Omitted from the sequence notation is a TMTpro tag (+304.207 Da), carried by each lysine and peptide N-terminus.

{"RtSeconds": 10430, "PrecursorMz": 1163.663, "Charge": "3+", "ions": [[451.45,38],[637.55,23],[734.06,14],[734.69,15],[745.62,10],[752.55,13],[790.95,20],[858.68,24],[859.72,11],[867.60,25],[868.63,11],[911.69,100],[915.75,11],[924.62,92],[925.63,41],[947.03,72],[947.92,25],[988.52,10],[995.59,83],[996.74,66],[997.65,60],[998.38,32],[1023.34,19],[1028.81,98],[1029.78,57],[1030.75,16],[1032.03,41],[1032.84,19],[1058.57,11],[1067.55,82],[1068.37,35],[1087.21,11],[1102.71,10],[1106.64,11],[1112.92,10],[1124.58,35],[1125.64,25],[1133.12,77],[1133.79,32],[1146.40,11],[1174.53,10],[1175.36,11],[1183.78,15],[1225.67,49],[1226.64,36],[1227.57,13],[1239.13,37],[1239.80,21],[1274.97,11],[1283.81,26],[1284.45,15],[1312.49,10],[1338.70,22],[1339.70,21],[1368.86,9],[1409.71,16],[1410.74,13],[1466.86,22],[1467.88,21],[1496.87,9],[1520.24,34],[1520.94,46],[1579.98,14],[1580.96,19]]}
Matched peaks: 451.45 = y1 | 637.55 = y2 | 752.55 = y3 | 867.60 = y4 | 924.62 = y5 | 995.59 = y6 | 1124.58 = y7 | 1225.67 = y8 | 1338.70 = y9 | 1409.71 = y10 | 1496.87 = y11 | 745.62 = b4 | 858.68 = b5 | 915.75 = b6 | 1028.81 = b7 | 1466.86 = b11 | 1579.98 = b12 | 947.03 = b15²⁺ | 1133.12 = b19²⁺ | 1520.24 = b26²⁺ | 1106.64 = y7-H2O | 1032.03 = b17-H2O²⁺ | 1067.55 = b18-H2O²⁺ | 1239.13 = b21-H2O²⁺ | 1174.53 = b20-H2O²⁺ or y19-NH3²⁺ | 859.72 = b5 isotope | 868.63 = y4 isotope | 925.63 = y5 isotope | 996.74 = y6 isotope | 1029.78 = b7 isotope | 1226.64 = y8 isotope | 1339.70 = y9 isotope | 1410.74 = y10 isotope | 1467.88 = b11 isotope
Peptide call: LLDVIGLPELVIQLATSAITEAGDDWK
Assignment confidence: 99%
Lower-ranked matches: n/a
Modified residues: only the fixed ones; Elemental formula: C147[13C]14H264N32[15N]4O48; Calculated monoisotopic mass: 3487.9675 Da; Matched intensity: 65%; Bond coverage: 18 of 26; Source protein: Nuclear pore complex protein Nup160 (NUP160, Q12769); Precursor neutral mass: 3487.967 Da

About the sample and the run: The sample originates from Homo sapiens. HEK293T cells were subjected to Torin1 treatment or withdrawal of single amino acids, and newly synthesized proteins were labelled with azidohomoalanine, enriched on streptavidin and quantified by TMTpro 16plex. The sample: strain: HEK293T; material: cultured cells; extract: AHA-labelled newly synthesized proteins, streptavidin enrichment. Protease used: trypsin. Instrument: Orbitrap Fusion Lumos, CID. MS2 resolution: low (0.5 m/z tolerance).